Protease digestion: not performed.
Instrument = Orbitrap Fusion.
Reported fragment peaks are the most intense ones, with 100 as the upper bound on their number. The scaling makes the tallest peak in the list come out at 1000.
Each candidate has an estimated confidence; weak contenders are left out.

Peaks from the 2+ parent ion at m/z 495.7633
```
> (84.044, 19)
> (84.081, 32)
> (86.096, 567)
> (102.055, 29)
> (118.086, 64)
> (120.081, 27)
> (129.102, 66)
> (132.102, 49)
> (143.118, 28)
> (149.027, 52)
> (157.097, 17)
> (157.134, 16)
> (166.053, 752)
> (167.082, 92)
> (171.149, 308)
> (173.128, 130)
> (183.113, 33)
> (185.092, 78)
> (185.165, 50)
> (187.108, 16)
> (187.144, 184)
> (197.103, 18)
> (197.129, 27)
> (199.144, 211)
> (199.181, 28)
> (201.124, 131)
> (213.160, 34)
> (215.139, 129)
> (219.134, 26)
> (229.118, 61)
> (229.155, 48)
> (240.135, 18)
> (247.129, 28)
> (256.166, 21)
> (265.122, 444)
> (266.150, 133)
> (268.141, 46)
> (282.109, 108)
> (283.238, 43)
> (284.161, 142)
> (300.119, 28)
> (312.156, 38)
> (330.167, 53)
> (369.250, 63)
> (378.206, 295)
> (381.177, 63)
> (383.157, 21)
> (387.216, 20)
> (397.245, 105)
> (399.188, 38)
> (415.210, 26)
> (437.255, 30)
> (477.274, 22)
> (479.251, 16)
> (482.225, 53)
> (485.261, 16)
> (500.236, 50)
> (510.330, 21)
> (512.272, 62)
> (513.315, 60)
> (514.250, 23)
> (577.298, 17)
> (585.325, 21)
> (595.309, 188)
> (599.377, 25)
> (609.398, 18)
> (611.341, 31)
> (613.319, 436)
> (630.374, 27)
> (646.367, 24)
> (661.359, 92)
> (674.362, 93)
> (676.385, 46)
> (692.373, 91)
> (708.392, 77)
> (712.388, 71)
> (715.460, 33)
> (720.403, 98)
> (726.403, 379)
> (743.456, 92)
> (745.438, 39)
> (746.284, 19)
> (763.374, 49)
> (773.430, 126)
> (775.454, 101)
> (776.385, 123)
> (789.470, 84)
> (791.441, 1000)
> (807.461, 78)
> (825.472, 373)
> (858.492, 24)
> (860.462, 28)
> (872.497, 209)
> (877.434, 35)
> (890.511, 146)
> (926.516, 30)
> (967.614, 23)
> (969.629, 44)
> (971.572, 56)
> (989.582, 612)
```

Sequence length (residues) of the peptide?
Number of residues: 9.

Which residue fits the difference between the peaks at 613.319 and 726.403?
gap=113.084; residue=leucine or isoleucine (L/I); residue mass=113.084

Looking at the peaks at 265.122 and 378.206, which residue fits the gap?
The residue mass of leucine or isoleucine (L/I) is 113.084, which matches the gap of 113.084.

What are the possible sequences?
ITDPSVIVM(+15.99)
Certainty: near certain

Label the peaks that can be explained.
m/z 166.053: y1
m/z 86.096: imm L/I
m/z 265.122: y2
m/z 613.319: b6
m/z 726.403: b7
m/z 825.472: b8
m/z 378.206: y3
m/z 595.309: b6-H2O
m/z 187.144: a2
m/z 284.161: internal PSV
m/z 266.150: internal PSV-H2O
m/z 201.124: y2-CH4SO
m/z 215.139: b2
m/z 776.385: y7
m/z 282.109: internal DPS-H2O
m/z 397.245: internal PSVI
m/z 661.359: y6
m/z 167.082: internal PS-H2O
m/z 807.461: b8-H2O
m/z 185.092: internal PS
m/z 708.392: b7-H2O
m/z 712.388: y7-CH4SO
m/z 330.167: b3
m/z 185.165: internal VI-CO
m/z 312.156: b3-H2O
m/z 399.188: internal DPSV
m/z 877.434: y8
m/z 213.160: internal VI
m/z 102.055: y1-CH4SO
m/z 300.119: internal DPS
m/z 197.129: b2-H2O
m/z 514.250: b5
m/z 477.274: y4
m/z 585.325: a6
m/z 157.097: internal PS-CO
m/z 187.108: internal SV
Likely also present: VVAGRFIEV [z=2] - y1 118.086, b2 199.144, y2 247.129, b6 630.374, y6 720.403, b7 743.456, y7 791.441, b8 872.497, y8 890.511